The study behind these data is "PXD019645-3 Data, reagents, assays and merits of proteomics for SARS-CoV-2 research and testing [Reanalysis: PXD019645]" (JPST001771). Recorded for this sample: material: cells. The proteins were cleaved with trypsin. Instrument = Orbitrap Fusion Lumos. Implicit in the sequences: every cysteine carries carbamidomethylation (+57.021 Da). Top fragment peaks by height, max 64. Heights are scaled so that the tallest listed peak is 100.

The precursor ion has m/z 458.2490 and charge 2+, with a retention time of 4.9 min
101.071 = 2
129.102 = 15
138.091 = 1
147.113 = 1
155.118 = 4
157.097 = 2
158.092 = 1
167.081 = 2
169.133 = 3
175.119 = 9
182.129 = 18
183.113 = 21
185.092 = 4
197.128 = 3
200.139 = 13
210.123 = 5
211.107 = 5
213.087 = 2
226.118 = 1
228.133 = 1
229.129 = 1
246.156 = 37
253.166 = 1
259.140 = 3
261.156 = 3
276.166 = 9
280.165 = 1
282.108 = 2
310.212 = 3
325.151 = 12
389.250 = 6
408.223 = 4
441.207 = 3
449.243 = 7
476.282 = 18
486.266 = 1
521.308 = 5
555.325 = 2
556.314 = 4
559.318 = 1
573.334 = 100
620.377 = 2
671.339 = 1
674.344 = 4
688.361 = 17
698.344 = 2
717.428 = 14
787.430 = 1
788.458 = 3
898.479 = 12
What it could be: {"QVDPSITR": "99%"}
Chemical formula: C38H66N12O14; Calculated monoisotopic mass: 914.4821 Da; Error: +1.4 ppm; Explained intensity: 57%; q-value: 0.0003; Precursor neutral mass: 914.483 Da; Order taken from the database: none
Fragment matches:
101.071 = 2 a1
129.102 = 15 ?
138.091 = 1 ?
147.113 = 1 ?
155.118 = 4 ?
157.097 = 2 PS-CO internal
158.092 = 1 y1-NH3
167.081 = 2 PS-H2O internal
169.133 = 3 ?
175.119 = 9 y1
182.129 = 18 ?
183.113 = 21 ?
185.092 = 4 PS internal
197.128 = 3 ?
200.139 = 13 a2
210.123 = 5 b2-H2O
211.107 = 5 b2-NH3
213.087 = 2 DP internal
226.118 = 1 ?
228.133 = 1 b2
229.129 = 1 ?
246.156 = 37 ?
253.166 = 1 ?
259.140 = 3 y2-NH3
261.156 = 3 ?
276.166 = 9 y2
280.165 = 1 ?
282.108 = 2 ?
310.212 = 3 ?
325.151 = 12 b3-H2O
389.250 = 6 y3
408.223 = 4 ?
441.207 = 3 ?
449.243 = 7 parent-H2O++
476.282 = 18 y4
486.266 = 1 ?
521.308 = 5 ?
555.325 = 2 y5-H2O
556.314 = 4 ?
559.318 = 1 ?
573.334 = 100 y5
620.377 = 2 ?
671.339 = 1 y6-NH3
674.344 = 4 ?
688.361 = 17 y6
698.344 = 2 ?
717.428 = 14 ?
787.430 = 1 y7
788.458 = 3 ?
898.479 = 12 ?